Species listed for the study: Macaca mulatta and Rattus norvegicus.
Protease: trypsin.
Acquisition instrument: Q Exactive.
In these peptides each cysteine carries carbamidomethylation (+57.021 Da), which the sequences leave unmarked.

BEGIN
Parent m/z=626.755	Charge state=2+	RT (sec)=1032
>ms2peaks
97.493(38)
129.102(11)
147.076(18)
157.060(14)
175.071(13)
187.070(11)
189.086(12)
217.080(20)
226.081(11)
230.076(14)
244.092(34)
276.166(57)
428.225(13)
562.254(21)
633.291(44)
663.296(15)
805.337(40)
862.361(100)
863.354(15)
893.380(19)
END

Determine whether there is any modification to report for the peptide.
No reportable modification.

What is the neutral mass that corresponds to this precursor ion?
The value is 1251.495 Da, the product of (m/z − 1.00728) and 2.

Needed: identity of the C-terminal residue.
R, that is, arginine.

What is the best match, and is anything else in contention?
{"SSSEGGDAGNDTR": "99%"}

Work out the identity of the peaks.
276.166,y2
562.254,y5
633.291,y6
805.337,y8
862.361,y9
175.071,b2
157.060,b2-H2O
244.092,b3-H2O
147.076,a2
187.070,EG internal
189.086,SE-CO internal
217.080,SE internal
230.076,ND internal